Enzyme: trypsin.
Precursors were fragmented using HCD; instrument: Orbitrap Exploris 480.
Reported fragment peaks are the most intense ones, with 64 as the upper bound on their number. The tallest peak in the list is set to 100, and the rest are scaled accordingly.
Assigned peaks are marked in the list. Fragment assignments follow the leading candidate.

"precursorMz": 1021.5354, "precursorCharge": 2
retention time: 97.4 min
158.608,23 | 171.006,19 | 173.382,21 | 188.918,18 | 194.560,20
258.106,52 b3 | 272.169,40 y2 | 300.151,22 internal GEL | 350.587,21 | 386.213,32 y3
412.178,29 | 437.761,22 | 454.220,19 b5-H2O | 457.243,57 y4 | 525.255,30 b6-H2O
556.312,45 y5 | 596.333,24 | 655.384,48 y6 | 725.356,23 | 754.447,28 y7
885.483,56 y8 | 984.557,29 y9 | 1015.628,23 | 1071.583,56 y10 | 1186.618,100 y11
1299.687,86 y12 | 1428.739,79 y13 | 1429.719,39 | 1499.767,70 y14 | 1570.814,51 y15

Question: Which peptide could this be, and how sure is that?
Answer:
  AGELTAAELDSVMVVVANPR - 99%

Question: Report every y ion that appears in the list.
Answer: y2, y3, y4, y5, y6, y7, y8, y9, y10, y11, y12, y13, y14 and y15.